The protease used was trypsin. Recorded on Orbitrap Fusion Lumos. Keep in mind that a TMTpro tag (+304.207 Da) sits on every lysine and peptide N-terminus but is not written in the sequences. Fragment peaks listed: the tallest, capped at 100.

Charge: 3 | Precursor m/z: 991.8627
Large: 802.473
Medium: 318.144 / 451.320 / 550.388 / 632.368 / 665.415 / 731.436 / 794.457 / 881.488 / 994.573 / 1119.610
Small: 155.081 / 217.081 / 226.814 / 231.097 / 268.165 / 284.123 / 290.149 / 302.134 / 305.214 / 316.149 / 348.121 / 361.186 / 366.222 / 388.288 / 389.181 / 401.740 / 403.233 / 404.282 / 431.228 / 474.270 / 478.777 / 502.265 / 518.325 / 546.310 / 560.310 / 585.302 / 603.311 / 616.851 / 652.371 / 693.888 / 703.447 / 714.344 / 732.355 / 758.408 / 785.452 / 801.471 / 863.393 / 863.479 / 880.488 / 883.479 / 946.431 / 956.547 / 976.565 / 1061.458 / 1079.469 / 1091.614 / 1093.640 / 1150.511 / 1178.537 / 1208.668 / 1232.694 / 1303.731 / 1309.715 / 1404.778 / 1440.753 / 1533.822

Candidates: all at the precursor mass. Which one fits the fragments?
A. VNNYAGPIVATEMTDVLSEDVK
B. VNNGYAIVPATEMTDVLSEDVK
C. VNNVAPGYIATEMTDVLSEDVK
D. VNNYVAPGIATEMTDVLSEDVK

Chosen: C (VNNVAPGYIATEMTDVLSEDVK). How many b and y ions match? 17 for A, 17 for B, 21 for C and 18 for D.

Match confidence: 99%
Ions assigned: 451.320 y1 | 550.388 y2 | 665.415 y3 | 794.457 y4 | 881.488 y5 | 994.573 y6 | 1093.640 y7 | 1208.668 y8 | 1309.715 y9 | 1440.753 y10 | 404.282 b1 | 518.325 b2 | 632.368 b3 | 731.436 b4 | 802.473 b5 | 956.547 b7 | 1119.610 b8 | 1232.694 b9 | 1303.731 b10 | 1404.778 b11 | 1533.822 b12 | 863.479 y5-H2O | 976.565 y6-H2O | 785.452 b5-NH3 | 1091.614 a8 | 155.081 internal PG | 217.081 internal TD | 231.097 internal TE | 268.165 internal VAP | 284.123 internal ATE-H2O | 302.134 internal ATE | 316.149 internal TDV | 318.144 internal PGY | 348.121 internal MTD | 389.181 internal APGY | 431.228 internal PGYI | 502.265 internal PGYIA | 603.311 internal PGYIAT | 305.214 intact tag